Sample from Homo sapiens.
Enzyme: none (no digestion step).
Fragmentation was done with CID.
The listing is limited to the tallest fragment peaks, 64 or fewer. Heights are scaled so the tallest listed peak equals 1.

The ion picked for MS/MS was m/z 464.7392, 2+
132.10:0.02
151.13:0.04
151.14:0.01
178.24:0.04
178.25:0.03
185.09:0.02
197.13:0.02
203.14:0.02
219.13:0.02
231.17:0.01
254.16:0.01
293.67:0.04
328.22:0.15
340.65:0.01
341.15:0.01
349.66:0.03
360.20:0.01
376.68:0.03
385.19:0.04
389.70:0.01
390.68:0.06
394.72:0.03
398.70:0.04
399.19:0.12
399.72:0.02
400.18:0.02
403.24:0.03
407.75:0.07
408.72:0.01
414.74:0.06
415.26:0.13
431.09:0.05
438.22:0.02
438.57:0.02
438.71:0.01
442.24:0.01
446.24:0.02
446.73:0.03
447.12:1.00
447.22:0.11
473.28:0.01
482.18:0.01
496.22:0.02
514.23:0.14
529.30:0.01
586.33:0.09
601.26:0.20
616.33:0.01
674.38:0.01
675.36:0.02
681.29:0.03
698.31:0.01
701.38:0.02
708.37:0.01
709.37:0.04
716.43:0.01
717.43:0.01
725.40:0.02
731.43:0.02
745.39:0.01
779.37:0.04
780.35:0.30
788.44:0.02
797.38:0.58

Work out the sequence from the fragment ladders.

The neutral mass calculated from the precursor m/z 464.7392 and charge 2+ is 927.464 Da.

The y series is read from the C-terminus and starts from water plus a proton (19.018):
y1 132.10: +113.08 = L/I
y2 231.17: +99.07 = V
y3 328.22: +97.05 = P
y4 415.26: +87.04 = S
y5 529.30: +114.04 = N
y6 616.33: +87.03 = S
Step from the last y ion to MH+: 312.14 = a gap, not read here

b ions: N-terminus first, starting mass one proton (1.007):
b2 185.09: +184.08 = a gap that may be P + S (this step gives no order)
b4 400.18: +215.09 = a gap that may be N + T, or Q + S (this step gives no order)
b5 514.23: +114.05 = N
b6 601.26: +87.03 = S
b7 698.31: +97.05 = P
b8 797.38: +99.07 = V
Going from the last b ion to the whole peptide (MH+ minus water): 113.08 = L/I

Joining the ladders at b 185.09 and y 616.33: 128.06 = Q

Partial sequence: [184.08 Da]QSNSPVL. Read L as L or I.

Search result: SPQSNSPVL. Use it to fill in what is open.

The gap of 184.08 is SP, calculated 184.085.
The peptide's calculated mass is 927.466 Da.

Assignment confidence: 99%
Matched peaks:
mz,ion
132.10,y1
231.17,y2
328.22,y3
415.26,y4
529.30,y5
616.33,y6
185.09,b2
400.18,b4
514.23,b5
601.26,b6
698.31,b7
797.38,b8
496.22,b5-H2O
681.29,b7-NH3
779.37,b8-H2O
780.35,b8-NH3
197.13,internal-PV